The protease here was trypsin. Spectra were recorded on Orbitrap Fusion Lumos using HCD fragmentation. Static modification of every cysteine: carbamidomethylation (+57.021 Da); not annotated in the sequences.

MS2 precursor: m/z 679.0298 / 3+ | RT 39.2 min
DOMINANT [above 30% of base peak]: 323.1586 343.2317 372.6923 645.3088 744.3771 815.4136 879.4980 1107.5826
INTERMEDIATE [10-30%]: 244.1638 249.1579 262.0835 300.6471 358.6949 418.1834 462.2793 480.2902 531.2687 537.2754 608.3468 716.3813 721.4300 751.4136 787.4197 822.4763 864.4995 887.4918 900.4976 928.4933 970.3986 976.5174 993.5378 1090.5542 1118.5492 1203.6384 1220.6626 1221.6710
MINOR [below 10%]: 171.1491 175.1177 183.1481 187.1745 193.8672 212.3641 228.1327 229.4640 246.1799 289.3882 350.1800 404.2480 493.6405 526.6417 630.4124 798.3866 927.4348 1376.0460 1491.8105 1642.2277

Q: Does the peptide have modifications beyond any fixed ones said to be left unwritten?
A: Yes, it carries oxidation on M3.

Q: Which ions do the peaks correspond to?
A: 246.18 (y2 +VK); 343.23 (y3 +P); 480.29 (y4 +H); 608.35 (y5 +Q); 721.43 (y6 +L); 822.48 (y7 +T); 879.50 (y8 +G); 993.54 (y9 +N); 1107.58 (y10 +N); 1220.66 (y11 +L); 418.18 (b3 +RNM(+15.99)); 531.27 (b4 +I); 645.31 (b5 +N); 323.16 (b5^2+); 744.38 (b6 +V); 372.69 (b6^2+); 815.41 (b7 +A); 928.49 (b8 +L); 462.28 (y4-H2O); 976.52 (y9-NH3); 1090.55 (y10-NH3); 1203.64 (y11-NH3); 751.41 (b7-CH4SO); 798.39 (b7-NH3); 864.50 (b8-CH4SO); 716.38 (a6); 787.42 (a7); 900.50 (a8); 228.13 (internal IN); 262.08 (internal NM(+15.99)); 1221.67 (y11 M+1)

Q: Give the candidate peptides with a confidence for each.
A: RNM(+15.99)INVALNNGTLQHPVK (99%)